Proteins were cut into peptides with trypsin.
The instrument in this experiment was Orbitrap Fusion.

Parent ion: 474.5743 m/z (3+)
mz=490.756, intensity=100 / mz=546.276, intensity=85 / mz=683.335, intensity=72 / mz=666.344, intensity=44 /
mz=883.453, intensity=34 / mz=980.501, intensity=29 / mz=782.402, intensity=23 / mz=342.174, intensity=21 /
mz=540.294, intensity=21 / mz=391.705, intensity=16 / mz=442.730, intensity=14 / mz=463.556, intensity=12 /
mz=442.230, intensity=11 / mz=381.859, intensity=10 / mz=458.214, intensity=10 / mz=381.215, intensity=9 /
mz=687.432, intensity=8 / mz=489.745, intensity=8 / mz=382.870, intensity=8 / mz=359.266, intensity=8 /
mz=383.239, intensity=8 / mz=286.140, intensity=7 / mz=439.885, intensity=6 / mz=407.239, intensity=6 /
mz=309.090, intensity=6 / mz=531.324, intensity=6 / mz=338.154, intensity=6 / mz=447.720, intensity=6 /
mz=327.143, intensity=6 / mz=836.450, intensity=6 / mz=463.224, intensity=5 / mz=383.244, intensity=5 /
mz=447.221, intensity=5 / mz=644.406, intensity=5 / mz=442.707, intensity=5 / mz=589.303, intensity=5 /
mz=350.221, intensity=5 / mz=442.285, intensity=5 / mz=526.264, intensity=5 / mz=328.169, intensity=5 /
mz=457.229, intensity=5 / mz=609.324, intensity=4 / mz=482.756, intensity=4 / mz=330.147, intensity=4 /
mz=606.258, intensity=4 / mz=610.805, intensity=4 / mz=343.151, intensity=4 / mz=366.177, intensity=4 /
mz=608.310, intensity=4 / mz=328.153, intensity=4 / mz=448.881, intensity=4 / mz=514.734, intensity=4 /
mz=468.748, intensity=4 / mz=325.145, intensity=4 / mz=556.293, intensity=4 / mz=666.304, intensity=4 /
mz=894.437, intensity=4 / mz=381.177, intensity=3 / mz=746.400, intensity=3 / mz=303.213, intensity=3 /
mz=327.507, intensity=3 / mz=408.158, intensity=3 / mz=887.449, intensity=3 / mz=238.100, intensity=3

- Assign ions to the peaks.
  y4 at 546.276, y5 at 683.335, y5^2 at 342.174, y6 at 782.402, y6^2 at 391.705, y7 at 883.453, y7^2 at 442.230, y8 at 980.501, y8^2 at 490.756, y9^2 at 540.294, y3-18 at 457.229, y3-17 at 458.214, y5-17 at 666.304, int(PMV) at 328.169

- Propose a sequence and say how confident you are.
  {"NPMVPTVHANWR": "99%"}

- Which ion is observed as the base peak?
  The ion y8^2 accounts for m/z 490.756: the last 8 residues (PTVHANWR), charge 2+.